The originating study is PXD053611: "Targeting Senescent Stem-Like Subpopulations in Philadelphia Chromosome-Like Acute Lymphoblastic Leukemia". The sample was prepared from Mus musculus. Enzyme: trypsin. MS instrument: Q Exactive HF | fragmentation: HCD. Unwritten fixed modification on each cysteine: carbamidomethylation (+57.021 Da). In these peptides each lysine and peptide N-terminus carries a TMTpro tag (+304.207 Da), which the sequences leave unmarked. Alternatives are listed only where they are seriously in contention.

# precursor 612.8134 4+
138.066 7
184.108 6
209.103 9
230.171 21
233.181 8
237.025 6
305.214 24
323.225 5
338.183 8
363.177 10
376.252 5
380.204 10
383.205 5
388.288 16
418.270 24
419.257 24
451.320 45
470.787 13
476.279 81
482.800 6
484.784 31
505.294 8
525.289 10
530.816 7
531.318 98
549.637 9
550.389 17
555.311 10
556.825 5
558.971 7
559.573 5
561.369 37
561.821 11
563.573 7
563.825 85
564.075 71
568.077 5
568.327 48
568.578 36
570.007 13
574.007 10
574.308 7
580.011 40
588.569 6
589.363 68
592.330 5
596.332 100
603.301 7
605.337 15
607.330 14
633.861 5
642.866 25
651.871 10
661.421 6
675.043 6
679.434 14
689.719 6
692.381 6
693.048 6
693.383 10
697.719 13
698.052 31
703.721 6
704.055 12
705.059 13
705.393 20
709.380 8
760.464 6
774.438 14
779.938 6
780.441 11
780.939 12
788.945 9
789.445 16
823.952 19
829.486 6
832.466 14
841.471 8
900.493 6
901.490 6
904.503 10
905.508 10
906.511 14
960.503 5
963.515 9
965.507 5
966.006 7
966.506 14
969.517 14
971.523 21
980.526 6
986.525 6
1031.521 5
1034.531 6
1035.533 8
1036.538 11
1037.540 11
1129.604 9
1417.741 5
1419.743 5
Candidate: NGLPGS(+79.97)RPGS(+79.97)PEREVK (confidence 99%)
Mods: phosphorylation on S6 and phosphorylation on S10; Formula: C86[13C]14H170N26[15N]4O36P2; Precursor mass error: +1.0 ppm; Backbone bonds with an ion: 8 of 15; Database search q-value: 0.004; Protein match: Histone acetyltransferase KAT5 (Kat5, A0A494BAP7); Residues: 114-129; Protein's organism: Mus musculus; Neutral mass: 2447.224 Da; Residues the ladder does not order: P4-S10, P11-E12
Identified fragments: 305.214 (intact tag); 383.205 (internal PER); 418.270 (y4++); 419.257 (b1); 451.320 (y1); 476.279 (b2); 484.784 (b7-H3PO4++); 531.318 (y6++); 550.389 (y2); 561.369 (a3); 561.821 (b9-H3PO4++); 589.363 (b3); 642.866 (y9-H3PO4++); 661.421 (y3-H2O); 679.434 (y3); 966.506 (y15-H3PO4++)